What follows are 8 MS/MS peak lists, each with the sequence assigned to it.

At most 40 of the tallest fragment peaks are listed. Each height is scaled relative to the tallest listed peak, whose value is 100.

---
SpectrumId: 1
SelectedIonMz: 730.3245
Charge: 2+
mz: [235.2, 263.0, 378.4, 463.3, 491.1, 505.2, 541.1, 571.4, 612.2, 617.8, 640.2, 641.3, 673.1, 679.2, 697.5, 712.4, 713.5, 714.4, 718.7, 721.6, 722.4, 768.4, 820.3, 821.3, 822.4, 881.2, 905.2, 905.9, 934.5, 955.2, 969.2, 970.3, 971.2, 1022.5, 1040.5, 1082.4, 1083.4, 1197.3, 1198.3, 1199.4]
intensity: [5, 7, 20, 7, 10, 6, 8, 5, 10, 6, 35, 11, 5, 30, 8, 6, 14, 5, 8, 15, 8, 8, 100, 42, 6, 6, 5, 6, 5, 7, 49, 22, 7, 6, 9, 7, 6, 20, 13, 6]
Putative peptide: YVDLC(mmts)PAFQDSR (0.99)
Mods: methylthio (MMTS) blocking on C5 | Intensity explained: 59% | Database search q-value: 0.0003 | Protein match: Alpha-soluble NSF attachment protein (BEMITA_LOCUS9372, A0A9P0AD84)
Assignments:
- y4, 505.2
- y7, 820.3
- y8, 969.2
- y9, 1082.4
- y10, 1197.3
- b2, 263.0
- b4, 491.1
- b5, 640.2
- b8, 955.2
- b9, 1083.4
- a5, 612.2
- b5 iso1, 641.3
- y7 iso1, 821.3
- y8 iso1, 970.3

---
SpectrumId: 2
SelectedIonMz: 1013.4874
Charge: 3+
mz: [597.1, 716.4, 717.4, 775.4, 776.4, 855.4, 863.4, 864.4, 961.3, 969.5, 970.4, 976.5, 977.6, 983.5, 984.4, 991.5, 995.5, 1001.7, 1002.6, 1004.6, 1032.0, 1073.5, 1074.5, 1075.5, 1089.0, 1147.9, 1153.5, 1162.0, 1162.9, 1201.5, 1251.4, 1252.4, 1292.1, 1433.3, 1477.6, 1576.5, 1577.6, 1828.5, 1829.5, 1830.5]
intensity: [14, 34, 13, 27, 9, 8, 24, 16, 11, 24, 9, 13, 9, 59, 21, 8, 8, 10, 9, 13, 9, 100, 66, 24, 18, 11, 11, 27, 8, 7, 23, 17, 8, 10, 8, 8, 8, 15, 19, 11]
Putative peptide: GREVVGFGVNGEEC(mmts)YADHPIFPYPAIR (0.90)
Mods: methylthio (MMTS) blocking on C14 | Intensity explained: 62% | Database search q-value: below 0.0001 | Protein match: Cytochrome c oxidase subunit 4 (BEMITA_LOCUS8931, A0A9P0AEP5)
Assignments:
- y6, 716.4
- y7, 863.4
- y8, 976.5
- y9, 1073.5
- y20++, 1147.9
- b12, 1201.5
- b17, 1828.5
- b18++, 983.5
- b19++, 1032.0
- b20++, 1089.0
- b21++, 1162.0
- b23++, 1292.1
- b21-NH3++ or b21-H2O++, 1153.5
- y6 iso1, 717.4
- y7 iso1, 864.4
- y8 iso1, 977.6
- y9 iso1, 1074.5
- b17 iso1, 1829.5

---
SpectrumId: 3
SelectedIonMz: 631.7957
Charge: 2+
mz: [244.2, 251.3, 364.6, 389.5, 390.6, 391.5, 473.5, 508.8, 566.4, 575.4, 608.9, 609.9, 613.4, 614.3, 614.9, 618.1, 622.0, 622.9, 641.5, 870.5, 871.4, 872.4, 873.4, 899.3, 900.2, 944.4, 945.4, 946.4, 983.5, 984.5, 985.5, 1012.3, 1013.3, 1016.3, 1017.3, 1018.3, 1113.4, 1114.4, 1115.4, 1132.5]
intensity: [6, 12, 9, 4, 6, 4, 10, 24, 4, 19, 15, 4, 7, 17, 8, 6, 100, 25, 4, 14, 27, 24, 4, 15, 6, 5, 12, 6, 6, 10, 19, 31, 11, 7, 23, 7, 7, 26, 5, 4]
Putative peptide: LHLC(mmts)QTGETSK (0.90)
Mods: methylthio (MMTS) blocking on C4 | Intensity explained: 36% | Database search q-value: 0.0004 | Protein match: NADH dehydrogenase [ubiquinone] 1 alpha subcomplex subunit 2 (BEMITA_LOCUS5218, A0A9P0A490)
Assignments:
- y6, 622.0
- y8, 899.3
- y9, 1012.3
- y10++, 575.4
- b2, 251.3
- y10-NH3, 1132.5
- y8 iso1, 900.2
- y9 iso1, 1013.3

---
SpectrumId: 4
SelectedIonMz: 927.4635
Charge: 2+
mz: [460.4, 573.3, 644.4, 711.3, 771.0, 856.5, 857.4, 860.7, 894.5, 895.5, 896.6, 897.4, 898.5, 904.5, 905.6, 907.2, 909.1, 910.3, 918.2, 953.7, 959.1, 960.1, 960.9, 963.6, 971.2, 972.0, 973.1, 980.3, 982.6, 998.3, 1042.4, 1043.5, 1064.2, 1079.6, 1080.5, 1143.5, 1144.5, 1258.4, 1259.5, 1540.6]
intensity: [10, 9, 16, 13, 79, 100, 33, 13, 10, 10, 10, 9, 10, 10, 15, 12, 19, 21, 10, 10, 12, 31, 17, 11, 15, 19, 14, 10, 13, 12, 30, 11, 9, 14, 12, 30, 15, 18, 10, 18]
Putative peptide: SPEPNADTWPDAITALR (0.90)
Mods: none | Intensity explained: 57% | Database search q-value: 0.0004
Assignments:
- y4, 460.4
- y5, 573.3
- y6, 644.4
- y8, 856.5
- y9, 1042.4
- y10, 1143.5
- y11, 1258.4
- y14, 1540.6
- y14++, 771.0
- b7, 711.3
- b9, 998.3
- b9-H2O, 980.3
- p-H2O++, 918.2
- y8 iso1, 857.4
- y9 iso1, 1043.5
- y10 iso1, 1144.5
- y11 iso1, 1259.5

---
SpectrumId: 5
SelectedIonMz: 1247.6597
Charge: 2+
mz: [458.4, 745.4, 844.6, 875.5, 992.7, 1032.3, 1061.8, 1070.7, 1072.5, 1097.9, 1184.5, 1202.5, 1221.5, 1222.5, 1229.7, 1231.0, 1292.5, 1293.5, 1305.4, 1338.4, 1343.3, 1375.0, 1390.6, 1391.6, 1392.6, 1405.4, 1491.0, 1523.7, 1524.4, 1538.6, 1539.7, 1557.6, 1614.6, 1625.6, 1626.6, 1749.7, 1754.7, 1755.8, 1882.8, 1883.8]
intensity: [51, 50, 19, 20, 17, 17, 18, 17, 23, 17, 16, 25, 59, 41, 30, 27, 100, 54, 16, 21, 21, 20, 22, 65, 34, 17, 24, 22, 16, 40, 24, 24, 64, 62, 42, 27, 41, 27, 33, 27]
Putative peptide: LIGAVGTGAESFVAC(mmts)DLVSSLPTIK (0.90)
Mods: methylthio (MMTS) blocking on C15 | Intensity explained: 64% | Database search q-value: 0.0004 | Protein match: Peptidase A1 domain-containing protein (BEMITA_LOCUS9366, A0A9P0AFT4)
Assignments:
- y7, 745.4
- y10, 1072.5
- y11, 1221.5
- y12, 1292.5
- y13, 1391.6
- y14, 1538.6
- y15, 1625.6
- y16, 1754.7
- y18, 1882.8
- y19++, 992.7
- y21++, 1070.7
- b13, 1202.5
- b18, 1749.7
- b13-H2O, 1184.5
- y11 iso1, 1222.5
- y12 iso1, 1293.5
- y13 iso1, 1392.6
- y14 iso1, 1539.7
- y15 iso1, 1626.6
- y16 iso1, 1755.8
- y18 iso1, 1883.8

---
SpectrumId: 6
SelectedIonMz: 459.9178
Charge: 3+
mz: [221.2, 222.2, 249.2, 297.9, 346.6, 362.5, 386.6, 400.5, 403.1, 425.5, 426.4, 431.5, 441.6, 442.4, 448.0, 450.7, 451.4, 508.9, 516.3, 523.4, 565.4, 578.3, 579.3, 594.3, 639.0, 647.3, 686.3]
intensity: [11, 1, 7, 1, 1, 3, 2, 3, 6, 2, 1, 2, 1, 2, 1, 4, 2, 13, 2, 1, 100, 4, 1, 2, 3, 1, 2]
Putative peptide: TFLVGNVDEAGKK (0.90)
Mods: none | Intensity explained: 74% | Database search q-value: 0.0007 | Protein match: Methionine aminopeptidase (BEMITA_LOCUS12987, A0A9P0AM45)
Assignments:
- y10++, 508.9
- y11++, 565.4
- y12++, 639.0
- b2, 249.2
- a2, 221.2

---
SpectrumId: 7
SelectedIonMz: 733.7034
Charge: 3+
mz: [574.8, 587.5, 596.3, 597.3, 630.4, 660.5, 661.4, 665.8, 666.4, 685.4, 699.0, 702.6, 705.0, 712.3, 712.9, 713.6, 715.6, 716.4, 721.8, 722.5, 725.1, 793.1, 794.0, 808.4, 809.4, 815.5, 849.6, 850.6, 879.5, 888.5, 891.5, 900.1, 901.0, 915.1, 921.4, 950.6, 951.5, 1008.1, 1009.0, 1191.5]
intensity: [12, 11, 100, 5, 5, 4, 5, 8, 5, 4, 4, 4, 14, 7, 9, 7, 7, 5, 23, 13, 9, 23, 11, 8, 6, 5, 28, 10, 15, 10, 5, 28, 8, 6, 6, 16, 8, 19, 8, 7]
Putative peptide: SPDTTLDPLSNHLFTLNGEK (0.90)
Mods: none | Intensity explained: 32% | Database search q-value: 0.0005
Assignments:
- y6, 661.4
- y7, 808.4
- y8, 921.4
- y11++, 630.4
- y14++, 793.1
- y15++, 849.6
- y16++, 900.1
- y17++, 950.6
- y18++, 1008.1
- y19+++, 705.0
- b7-H2O, 712.3

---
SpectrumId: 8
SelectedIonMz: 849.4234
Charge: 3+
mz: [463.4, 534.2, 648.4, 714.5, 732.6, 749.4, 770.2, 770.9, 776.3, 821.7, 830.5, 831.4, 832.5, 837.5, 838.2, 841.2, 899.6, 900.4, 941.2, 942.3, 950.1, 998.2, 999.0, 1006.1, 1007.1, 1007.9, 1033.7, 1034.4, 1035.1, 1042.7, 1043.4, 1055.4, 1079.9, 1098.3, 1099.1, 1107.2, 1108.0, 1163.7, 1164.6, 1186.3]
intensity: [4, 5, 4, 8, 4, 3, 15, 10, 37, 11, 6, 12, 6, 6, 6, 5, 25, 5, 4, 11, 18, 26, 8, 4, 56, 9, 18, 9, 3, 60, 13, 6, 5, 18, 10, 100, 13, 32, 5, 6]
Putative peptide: GYIEANTVGTILQMLGHEVSEER (0.99)
Mods: none | Intensity explained: 77% | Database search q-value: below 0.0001 | Protein match: EF-hand domain-containing protein (BEMITA_LOCUS7920, A0A9P0ACW7)
Assignments:
- y8, 942.3
- y9, 1055.4
- y12++, 714.5
- y13++, 770.9
- y14++, 821.7
- y16++, 899.6
- y17++, 950.1
- y18++, 1007.1
- y19++, 1042.7
- y20++, 1107.2
- y21++, 1163.7
- y21+++, 776.3
- b4, 463.4
- b5, 534.2
- b6, 648.4
- b7, 749.4
- y18-H2O++, 998.2
- y19-H2O++, 1033.7
- y20-H2O++, 1098.3
- b16++ or b8-NH3, 831.4

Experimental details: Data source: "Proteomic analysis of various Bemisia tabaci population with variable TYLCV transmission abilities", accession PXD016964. Origin (species): Bemisia tabaci. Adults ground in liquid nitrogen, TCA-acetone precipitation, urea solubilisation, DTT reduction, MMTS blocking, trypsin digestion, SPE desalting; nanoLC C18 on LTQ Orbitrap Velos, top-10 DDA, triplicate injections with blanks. Experimental condition: material: whole adult insects; medium: cotton seedlings. The sample was digested using trypsin. Measurements were performed with LTQ Orbitrap Velos as the instrument. Expect fragment mass errors of up to 0.5 m/z.